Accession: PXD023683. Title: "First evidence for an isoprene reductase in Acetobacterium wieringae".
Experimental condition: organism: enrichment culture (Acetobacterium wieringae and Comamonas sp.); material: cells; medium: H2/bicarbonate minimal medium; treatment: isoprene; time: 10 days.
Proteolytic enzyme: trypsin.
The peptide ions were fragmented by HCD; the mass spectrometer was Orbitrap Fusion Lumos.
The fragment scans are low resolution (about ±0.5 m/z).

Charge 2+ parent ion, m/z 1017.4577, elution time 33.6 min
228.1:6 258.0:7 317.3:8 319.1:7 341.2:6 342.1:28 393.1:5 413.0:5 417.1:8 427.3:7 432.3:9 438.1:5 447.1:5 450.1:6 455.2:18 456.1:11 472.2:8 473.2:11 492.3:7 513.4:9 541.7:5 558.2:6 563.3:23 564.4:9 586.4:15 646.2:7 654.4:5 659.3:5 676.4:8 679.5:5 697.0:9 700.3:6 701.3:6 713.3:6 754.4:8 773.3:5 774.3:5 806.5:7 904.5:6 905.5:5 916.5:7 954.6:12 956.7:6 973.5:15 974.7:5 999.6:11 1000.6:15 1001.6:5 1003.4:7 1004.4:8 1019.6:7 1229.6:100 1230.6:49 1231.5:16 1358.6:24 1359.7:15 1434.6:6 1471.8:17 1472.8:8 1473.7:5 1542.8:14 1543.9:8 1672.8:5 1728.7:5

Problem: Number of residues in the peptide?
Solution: 19 residues in total.

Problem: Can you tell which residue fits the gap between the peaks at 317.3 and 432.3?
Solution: Subtraction gives 115.0, which matches the residue mass of aspartate (D) (115.0).

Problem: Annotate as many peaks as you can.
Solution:
m/z 317.3: y3 +AAR
m/z 432.3: y4 +D
m/z 916.5: y8
m/z 1003.4: y9 +S
m/z 1229.6: y11 +PE
m/z 1358.6: y12 +E
m/z 1471.8: y13 +L
m/z 1542.8: y14 +A
m/z 1728.7: y16 +GE
m/z 492.3: b5
m/z 563.3: b6 +A
m/z 676.4: b7 +L
m/z 228.1: y2-H2O
m/z 659.3: b7-NH3
m/z 564.4: b6 iso1
m/z 1230.6: y11 iso1
m/z 1359.7: y12 iso1
m/z 1472.8: y13 iso1
m/z 1543.9: y14 iso1

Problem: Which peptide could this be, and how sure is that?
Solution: AYAGEALEPESYSSFDAAR - almost certain, 99%

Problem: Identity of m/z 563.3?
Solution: m/z 563.3 is assigned as b6, that is, the first 6 residues (AYAGEA), charge 1+.

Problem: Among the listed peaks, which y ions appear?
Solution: y3, y4, y8, y9, y11, y12, y13, y14 and y16.